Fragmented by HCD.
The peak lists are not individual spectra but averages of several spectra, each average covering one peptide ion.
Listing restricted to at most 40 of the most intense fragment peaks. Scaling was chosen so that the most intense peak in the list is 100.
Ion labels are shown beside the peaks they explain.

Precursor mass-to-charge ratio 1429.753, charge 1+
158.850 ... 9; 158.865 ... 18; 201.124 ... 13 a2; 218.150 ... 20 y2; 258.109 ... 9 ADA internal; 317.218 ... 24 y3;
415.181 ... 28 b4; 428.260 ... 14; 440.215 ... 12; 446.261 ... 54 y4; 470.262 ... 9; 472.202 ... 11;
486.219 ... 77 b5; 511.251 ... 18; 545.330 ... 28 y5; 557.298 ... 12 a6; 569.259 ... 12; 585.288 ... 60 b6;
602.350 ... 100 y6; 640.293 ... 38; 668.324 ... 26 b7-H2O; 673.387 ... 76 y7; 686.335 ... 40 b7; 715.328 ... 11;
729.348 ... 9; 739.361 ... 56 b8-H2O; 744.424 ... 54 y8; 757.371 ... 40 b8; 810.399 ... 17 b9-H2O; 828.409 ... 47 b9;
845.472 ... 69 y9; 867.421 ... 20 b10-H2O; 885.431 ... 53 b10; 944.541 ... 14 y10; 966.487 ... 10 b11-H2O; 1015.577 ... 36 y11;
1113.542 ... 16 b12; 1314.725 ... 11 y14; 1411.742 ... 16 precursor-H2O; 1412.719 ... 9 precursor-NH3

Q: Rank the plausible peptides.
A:
* DIADAVTAAGVEVAK (0.99)

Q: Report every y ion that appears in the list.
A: y2, y3, y4, y5, y6, y7, y8, y9, y10, y11 and y14.

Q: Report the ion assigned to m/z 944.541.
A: The peak at m/z 944.541 is assigned to y10, which represents the last 10 residues (VTAAGVEVAK), charge 1+.